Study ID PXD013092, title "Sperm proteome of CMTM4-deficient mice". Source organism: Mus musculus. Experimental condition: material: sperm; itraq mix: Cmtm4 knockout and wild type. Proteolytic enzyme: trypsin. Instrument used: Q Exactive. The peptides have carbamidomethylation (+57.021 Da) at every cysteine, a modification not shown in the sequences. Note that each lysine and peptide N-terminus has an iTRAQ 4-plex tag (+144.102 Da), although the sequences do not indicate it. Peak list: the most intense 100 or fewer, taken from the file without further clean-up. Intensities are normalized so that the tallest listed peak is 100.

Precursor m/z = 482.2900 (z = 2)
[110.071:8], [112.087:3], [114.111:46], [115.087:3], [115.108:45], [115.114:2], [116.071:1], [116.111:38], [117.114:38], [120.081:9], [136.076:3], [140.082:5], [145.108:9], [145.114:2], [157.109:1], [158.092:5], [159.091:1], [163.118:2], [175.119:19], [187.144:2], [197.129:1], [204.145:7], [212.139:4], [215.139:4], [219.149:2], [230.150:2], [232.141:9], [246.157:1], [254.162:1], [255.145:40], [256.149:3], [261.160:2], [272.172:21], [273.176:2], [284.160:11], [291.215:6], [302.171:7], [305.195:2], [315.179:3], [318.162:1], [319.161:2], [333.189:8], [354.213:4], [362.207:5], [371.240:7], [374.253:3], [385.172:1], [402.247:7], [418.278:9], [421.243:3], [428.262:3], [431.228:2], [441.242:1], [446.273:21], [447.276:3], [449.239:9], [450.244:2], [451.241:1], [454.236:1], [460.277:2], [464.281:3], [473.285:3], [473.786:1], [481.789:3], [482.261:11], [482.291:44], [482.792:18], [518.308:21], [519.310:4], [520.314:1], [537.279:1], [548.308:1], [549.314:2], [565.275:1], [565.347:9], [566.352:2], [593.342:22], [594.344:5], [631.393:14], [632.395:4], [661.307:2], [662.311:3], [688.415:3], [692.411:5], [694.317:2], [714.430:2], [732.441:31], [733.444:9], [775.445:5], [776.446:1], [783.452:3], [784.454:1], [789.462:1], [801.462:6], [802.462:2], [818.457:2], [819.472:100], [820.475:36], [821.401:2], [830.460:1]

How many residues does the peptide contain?
Number of residues: 7.

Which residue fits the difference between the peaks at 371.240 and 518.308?
The peaks are 147.068 apart, matching phenylalanine (F) with residue mass 147.068.

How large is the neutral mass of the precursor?
The value is 962.565 Da, the product of (m/z − 1.00728) and 2.

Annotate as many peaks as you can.
y1 +R (175.119), y2 +P (272.172), y3 +V (371.240), y4 +F (518.308), y5 +L (631.393), y6 +T (732.441), b1 +S (232.141), b2 +T (333.189), b3 +L (446.273), b4 +F (593.342), b5 +V (692.411), b6 +P (789.462), y1-H2O (157.109), y1-NH3 (158.092), y2-H2O (254.162), y2-NH3 (255.145), y3-NH3 (354.213), y6-H2O (714.430), b2-H2O (315.179), b3-H2O (428.262), a1 (204.145), a2 (305.195), a3 (418.278), a4 (565.347), prec-H2O++ (473.285), prec++ (482.291), int(TL-CO) (187.144), int(VP) (197.129), int(TL) (215.139), int(LF) (261.160), int(TLF) (362.207), Imm-R-NH3 (112.087), Imm-F (120.081), tag ion (145.108), tag reporter (114.111), tag reporter (115.108), tag reporter (115.114), tag reporter (116.111), tag reporter (117.114), y2-NH3 iso1 (256.149), y2 iso1 (273.176), b3 iso1 (447.276), prec-H2O++ iso1 (473.786), prec++ iso1 (482.792), y4 iso1 (519.310), y4 iso2 (520.314), a4 iso1 (566.352), b4 iso1 (594.344), y5 iso1 (632.395), y6 iso1 (733.444)

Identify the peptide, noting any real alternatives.
1. STLFVPR | 0.99